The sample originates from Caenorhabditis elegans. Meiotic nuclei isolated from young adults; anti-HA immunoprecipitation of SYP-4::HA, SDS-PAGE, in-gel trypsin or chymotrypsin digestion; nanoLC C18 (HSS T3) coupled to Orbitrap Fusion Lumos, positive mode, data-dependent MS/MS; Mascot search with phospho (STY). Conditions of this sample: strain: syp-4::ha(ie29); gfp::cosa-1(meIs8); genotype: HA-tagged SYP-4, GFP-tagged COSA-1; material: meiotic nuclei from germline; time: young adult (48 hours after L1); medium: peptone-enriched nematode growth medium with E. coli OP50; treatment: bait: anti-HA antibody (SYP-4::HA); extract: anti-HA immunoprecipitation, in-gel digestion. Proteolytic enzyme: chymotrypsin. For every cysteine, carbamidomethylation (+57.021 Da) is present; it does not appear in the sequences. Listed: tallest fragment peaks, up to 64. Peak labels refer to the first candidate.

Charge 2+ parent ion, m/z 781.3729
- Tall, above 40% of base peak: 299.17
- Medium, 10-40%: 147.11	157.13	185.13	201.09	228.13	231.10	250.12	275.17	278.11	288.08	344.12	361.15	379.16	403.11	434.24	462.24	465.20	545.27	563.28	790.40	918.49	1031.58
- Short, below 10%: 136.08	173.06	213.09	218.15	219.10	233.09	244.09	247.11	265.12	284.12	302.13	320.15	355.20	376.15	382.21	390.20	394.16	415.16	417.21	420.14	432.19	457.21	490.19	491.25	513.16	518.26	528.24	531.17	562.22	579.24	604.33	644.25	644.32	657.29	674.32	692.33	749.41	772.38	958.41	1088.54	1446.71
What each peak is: 147.11 -> y(1) +K; 218.15 -> y(2) +A; 275.17 -> y(3) +G; 390.20 -> y(4) +D; 491.25 -> y(5) +T; 604.33 -> y(6) +L; 790.40 -> y(8) +GE; 918.49 -> y(9) +K; 1031.58 -> y(10) +L; 1446.71 -> y(14); 173.06 -> b(2) +DG; 288.08 -> b(3) +D; 403.11 -> b(4) +D; 531.17 -> b(5) +Q; 644.25 -> b(6) +L; 958.41 -> b(9) +KGE; 772.38 -> y(8)-H2O; 513.16 -> b(5)-H2O; 244.09 -> int DGA
Interpretation: DGDDQLKGELTDGAK
Est. probability: 99%
PTMs: none
Molecular formula: C63H104N18O28
Calculated mass: 1560.7267 Da
Error: +2.9 ppm
Intensity explained: 25%
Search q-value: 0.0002
Source protein: Tubulin-specific chaperone B (tbcb-1, Q20728)
Taxon: Caenorhabditis elegans
Measured neutral mass: 1560.731 Da
Peptide ends: one end was not made by the enzyme
Order taken from the database: G8-E9